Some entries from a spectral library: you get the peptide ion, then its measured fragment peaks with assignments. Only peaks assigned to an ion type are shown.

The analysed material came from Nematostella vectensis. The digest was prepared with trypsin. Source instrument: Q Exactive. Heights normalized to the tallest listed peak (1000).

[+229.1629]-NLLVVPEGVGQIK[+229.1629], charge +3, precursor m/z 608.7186
101.071 / 42 immonium Q
157.096 / 54 int. GV
186.087 / 139 int. GQ
197.128 / 79 int. VP
199.107 / 198 int. PE-CO
227.102 / 331 int. PE
230.170 / 220 tag ion
284.123 / 505 int. PEG
344.212 / 111 b1
376.275 / 801 y1
383.192 / 91 int. VPEG
429.302 / 59 a2
457.296 / 312 b2
489.358 / 454 y2
542.385 / 55 a3
568.271 / 38 int. PEGVGQ
570.380 / 762 b3
599.406 / 73 y3-H2O
600.390 / 49 y3-NH3
617.416 / 116 y3
641.452 / 44 a4
657.411 / 84 y4-NH3
669.448 / 1000 b4
674.438 / 516 y4
740.521 / 45 a5
768.516 / 703 b5
773.505 / 33 y5
830.527 / 117 y6
959.568 / 48 y7
1038.611 / 34 y8-H2O
1051.632 / 66 b8
1056.623 / 183 y8
Est. probability: 0.99

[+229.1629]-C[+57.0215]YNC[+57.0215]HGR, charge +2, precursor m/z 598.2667
110.071 / 1000 immonium H
112.087 / 209 immonium R-NH3
133.042 / 148 immonium C(cam)
158.092 / 138 y1-NH3
175.118 / 531 y1
195.087 / 98 int. HG
230.169 / 458 tag ion
232.139 / 176 y2
352.171 / 101 y3-NH3
362.204 / 199 a1
369.197 / 157 y3
390.199 / 304 b1
482.700 / 124 b5^2
511.210 / 131 b6^2
529.228 / 101 y4
589.752 / 427 parent-NH3^2
626.244 / 77 y5-NH3
643.270 / 104 y5
667.304 / 406 b3
799.338 / 346 a4
806.333 / 229 y6
827.333 / 510 b4
936.397 / 409 a5
964.390 / 82 b5
Est. probability: 0.99

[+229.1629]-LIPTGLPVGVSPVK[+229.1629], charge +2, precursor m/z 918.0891
230.169 / 1000 tag ion
315.258 / 184 a1
343.252 / 603 b1
369.211 / 49 int. IPTG
376.274 / 375 y1
428.342 / 100 a2
440.249 / 40 int. PVGVS
456.336 / 551 b2
506.320 / 49 y8^2
572.393 / 230 y3
659.425 / 193 y4
711.457 / 99 b5
796.544 / 71 a6
815.516 / 101 y6
824.539 / 119 b6
1011.634 / 302 y8
1379.838 / 269 y12
Est. probability: 0.99